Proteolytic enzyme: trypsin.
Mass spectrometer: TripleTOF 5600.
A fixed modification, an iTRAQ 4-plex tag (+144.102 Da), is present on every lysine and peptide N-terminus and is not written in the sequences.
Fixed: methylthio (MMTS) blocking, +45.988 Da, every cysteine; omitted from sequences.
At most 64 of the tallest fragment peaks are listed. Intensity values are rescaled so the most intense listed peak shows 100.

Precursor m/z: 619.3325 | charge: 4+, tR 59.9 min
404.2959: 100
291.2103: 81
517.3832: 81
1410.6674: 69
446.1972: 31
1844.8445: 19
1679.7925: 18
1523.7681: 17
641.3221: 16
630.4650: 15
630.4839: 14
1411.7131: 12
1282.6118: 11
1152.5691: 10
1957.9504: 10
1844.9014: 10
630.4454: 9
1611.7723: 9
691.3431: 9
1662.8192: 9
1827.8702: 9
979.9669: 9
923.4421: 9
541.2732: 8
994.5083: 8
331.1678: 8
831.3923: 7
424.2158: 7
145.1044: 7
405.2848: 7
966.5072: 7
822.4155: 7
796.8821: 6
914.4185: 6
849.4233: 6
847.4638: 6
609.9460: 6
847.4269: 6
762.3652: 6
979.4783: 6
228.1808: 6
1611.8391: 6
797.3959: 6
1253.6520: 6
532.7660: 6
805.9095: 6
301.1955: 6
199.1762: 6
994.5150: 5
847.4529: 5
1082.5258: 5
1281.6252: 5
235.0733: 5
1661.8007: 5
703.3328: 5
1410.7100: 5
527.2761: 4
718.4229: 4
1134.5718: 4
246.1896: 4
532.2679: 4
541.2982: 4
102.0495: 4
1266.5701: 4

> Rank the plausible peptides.
GEDKEFSAEEISSM(ox)ILIK
P(correct): 99%

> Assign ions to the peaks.
235.0733 SM(ox) internal
291.2103 y1
331.1678 b2
404.2959 y2
424.2158 b5++
446.1972 b3
517.3832 y3
532.2679 b7-H2O++
532.7660 b7-NH3++
541.2732 b7++
630.4650 y4
641.3221 b9++
762.3652 b11++
796.8821 b12-H2O++
847.4529 b5
849.4233 b13++
914.4185 b14-NH3++
966.5072 a6
979.4783 b15++
994.5083 b6
1134.5718 b8-H2O
1152.5691 b8
1281.6252 b9
1410.6674 b10
1523.7681 b11
1679.7925 b13-H2O
1844.8445 b14
1957.9504 b15

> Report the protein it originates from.
Heat shock 70 kDa protein 3 (HSP70-3, O65719), residues 113 to 130.

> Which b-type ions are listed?
b2, b3, b5, b6, b7, b8, b9, b10, b11, b13, b14 and b15.

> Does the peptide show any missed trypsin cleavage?
After K4; 1 in total.